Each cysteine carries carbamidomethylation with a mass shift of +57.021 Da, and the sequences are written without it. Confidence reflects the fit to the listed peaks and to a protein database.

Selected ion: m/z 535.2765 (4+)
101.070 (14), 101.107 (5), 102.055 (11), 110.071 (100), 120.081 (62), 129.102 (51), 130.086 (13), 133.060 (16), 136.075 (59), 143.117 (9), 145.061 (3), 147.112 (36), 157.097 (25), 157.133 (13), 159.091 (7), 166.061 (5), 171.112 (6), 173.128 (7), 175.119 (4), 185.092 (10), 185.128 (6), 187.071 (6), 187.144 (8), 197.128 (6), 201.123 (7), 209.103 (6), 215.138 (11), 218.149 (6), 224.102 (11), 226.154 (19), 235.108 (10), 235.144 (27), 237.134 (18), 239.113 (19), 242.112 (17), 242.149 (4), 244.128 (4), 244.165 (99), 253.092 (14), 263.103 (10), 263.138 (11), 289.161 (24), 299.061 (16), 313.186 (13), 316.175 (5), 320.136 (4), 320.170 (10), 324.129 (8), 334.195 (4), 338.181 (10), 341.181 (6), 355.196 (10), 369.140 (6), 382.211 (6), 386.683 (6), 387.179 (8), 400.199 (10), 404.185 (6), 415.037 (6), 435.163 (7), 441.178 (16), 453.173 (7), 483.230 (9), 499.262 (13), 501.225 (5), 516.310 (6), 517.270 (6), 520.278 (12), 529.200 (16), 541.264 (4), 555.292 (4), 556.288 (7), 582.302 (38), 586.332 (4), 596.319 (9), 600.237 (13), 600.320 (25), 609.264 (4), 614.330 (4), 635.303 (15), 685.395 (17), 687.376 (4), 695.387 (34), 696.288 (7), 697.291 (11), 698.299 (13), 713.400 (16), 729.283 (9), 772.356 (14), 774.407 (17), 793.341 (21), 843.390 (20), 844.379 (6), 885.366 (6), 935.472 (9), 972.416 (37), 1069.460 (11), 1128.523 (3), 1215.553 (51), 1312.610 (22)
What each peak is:
- y1 +K, 147.112
- y2 +P, 244.165
- y4 +FE, 520.278
- y5 +D, 635.303
- y6 +H, 772.356
- y6 2+, 386.683
- y7 +A, 843.390
- y10 +GVE, 1128.523
- y11 +S, 1215.553
- y12 +P, 1312.610
- b2 +VY, 263.138
- b4 +VH, 499.262
- b5 +T, 600.320
- b6 +I, 713.400
- y1-H2O, 129.102
- y1-NH3, 130.086
- y2-H2O, 226.154
- y3-H2O, 355.196
- b5-H2O, 582.302
- b6-H2O, 695.387
- a2, 235.144
- int(SG), 145.061
- int(GV), 157.097
- int(PS), 185.092
- int(TI-CO), 187.144
- int(TI-H2O), 197.128
- int(AH), 209.103
- int(TI), 215.138
- int(PSG-H2O), 224.102
- int(DF-CO), 235.108
- int(VH), 237.134
- int(HT), 239.113
- int(PSG), 242.112
- int(SGV), 244.128
- int(HD), 253.092
- int(DF), 263.103
- int(VHT-H2O), 320.170
- int(AHD), 324.129
- int(VHT), 338.181
- int(PSGV), 341.181
- int(YVH), 400.199
- int(EAHD), 453.173
- int(HDFE), 529.200
- imm K, 101.107
- imm E, 102.055
- imm H, 110.071
- imm F, 120.081
- imm Y, 136.075
Candidate: VYVHTIIPSGVEAHDFEPK (high, 99%)
Elemental formula: C99H148N24O29; Mass error: -3.5 ppm; Matched intensity: 68%; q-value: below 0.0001; Order taken from the database: V1-Y2, V3-H4, G10-E12, F16-E17

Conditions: Experimental condition: material: cell pellet. Proteolysis was carried out with trypsin. For these measurements the instrument was Q Exactive.